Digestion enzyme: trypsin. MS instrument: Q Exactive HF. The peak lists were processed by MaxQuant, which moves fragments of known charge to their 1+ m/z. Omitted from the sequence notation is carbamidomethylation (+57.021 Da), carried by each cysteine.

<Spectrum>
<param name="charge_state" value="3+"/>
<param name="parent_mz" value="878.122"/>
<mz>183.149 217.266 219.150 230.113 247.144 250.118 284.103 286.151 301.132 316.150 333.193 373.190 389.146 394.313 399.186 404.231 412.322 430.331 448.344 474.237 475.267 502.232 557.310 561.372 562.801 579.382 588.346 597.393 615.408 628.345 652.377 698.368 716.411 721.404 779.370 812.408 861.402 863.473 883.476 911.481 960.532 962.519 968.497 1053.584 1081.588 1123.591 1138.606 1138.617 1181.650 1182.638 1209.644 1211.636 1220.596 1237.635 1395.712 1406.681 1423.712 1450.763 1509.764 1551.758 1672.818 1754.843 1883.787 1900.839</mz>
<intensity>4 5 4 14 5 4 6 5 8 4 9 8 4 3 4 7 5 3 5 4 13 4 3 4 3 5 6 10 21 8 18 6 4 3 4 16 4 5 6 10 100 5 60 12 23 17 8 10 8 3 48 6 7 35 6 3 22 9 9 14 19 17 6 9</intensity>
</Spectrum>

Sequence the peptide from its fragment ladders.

The neutral mass of the precursor (m/z 878.122, 3+) is 2631.344 Da.

y series read C-terminus first; origin at water plus a proton (19.018):
y2 333.193: +314.175 = possibly K + W (order not shown)
y3 404.231: +71.038 = A
y4 475.267: +71.036 = A
y5 588.346: +113.079 = L/I
y6 716.411: +128.065 = Q
y7 863.473: +147.062 = F
y8 960.532: +97.059 = P
y9 1123.591: +163.059 = Y
y10 1237.635: +114.044 = N
y11 1423.712: +186.077 = W
y(n) 1551.758: +128.046 = possibly Q, or A + G (order not shown)
Intact peptide (MH+) less the final y ion: 1080.59 = unidentified residues

b series, N-terminal residue first, counted from a proton (1.007):
b2 286.151: +285.144 = possibly E + R, or V + W (order not shown)
b(n) 652.377: +366.226 = unidentified residues
b(n) 812.408: +160.031 = C(+57.02)
b(n) 911.481: +99.073 = V
b(n) 968.497: +57.016 = G
b(n) 1081.588: +113.091 = L/I
b(n) 1138.606: +57.018 = G
b(n) 1209.644: +71.038 = A
b(n) 1395.712: +186.068 = W
b(n) 1509.764: +114.052 = N
b(n) 1672.818: +163.054 = Y

Putting the steps together: [285.144][366.226]CVGLGAWNYPFQLAA[314.175]. This is not a full sequence. L is written for L/I.

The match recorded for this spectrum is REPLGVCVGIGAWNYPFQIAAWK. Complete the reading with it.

The gap of 285.144 is RE, calculated 285.144.
The gap of 366.226 is PLGV, calculated 366.227.
The gap of 314.175 is WK, calculated 314.174.
Calculated mass 2631.342 Da; observed 2631.344 Da.

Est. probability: 99%
Interpreted peaks: 960.532 y8, 968.497 b9, 1209.644 b12, 1237.635 y10, 1081.588 b10, 1423.712 y11, 1672.818 b15, 652.377 b6, 1123.591 y9, 812.408 b7, 1551.758 y13, 475.267 y4, 1053.584 a10, 911.481 b8, 333.193 y2, 1509.764 b14, 1181.650 a12, 301.132 WN internal, 373.190 PFQ internal, 628.345 PFQIAA internal, 1138.606 b11, 1220.596 y10-NH3, 404.231 y3, 698.368 b13++, 1395.712 b13, 883.476 a8, 588.346 y5, 863.473 y7, 286.151 b2, 716.411 y6, 557.310 PFQIA internal, 1406.681 y11-NH3